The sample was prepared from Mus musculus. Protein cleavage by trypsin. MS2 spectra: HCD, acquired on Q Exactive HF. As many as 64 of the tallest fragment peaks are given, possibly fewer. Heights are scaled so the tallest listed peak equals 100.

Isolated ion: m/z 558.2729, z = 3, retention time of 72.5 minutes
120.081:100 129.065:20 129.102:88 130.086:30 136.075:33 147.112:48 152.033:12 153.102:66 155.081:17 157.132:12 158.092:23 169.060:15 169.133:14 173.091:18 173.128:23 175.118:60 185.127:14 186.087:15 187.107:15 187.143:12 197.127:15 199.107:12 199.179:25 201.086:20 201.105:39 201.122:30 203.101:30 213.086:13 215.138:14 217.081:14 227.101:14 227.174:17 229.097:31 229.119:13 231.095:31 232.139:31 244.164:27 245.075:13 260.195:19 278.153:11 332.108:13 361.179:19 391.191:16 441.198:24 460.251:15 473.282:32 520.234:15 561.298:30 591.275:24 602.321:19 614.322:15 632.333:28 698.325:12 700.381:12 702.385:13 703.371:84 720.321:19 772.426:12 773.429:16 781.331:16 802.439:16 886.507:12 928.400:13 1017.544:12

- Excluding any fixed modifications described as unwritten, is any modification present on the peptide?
  Reportable modification: yes; cyclisation to pyroglutamate on the N-terminus.

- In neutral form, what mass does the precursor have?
  The m/z less the proton mass (1.00728), all multiplied by 3, is 1671.797 Da.

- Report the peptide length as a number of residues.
  It contains 15 residues.

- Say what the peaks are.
  * 175.118 = y1 +R
* 232.139 = y2 +G
* 361.179 = y3 +E
* 460.251 = y4 +V
* 561.298 = y5 +T
* 632.333 = y6 +A
* 781.331 = b7
* 928.400 = b8 +F
* 158.092 = y1-17
* 614.322 = y6-18
* 155.081 = a2
* 520.234 = internal EKDF
* 120.081 = imm F

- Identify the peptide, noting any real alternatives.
  (pyro)-QAPEEKDFLATVEGR
Probability correct: 0.99

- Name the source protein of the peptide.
  G-patch domain and KOW motifs-containing protein (Gpkow, Q56A08), residues 39 to 53.

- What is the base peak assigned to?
  The ion observed at m/z 120.081 is imm F. It represents the immonium ion of phenylalanine.

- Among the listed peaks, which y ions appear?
  y1, y2, y3, y4, y5 and y6.

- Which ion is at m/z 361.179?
  m/z 361.179 represents y3, namely the last 3 residues (EGR), charge 1+.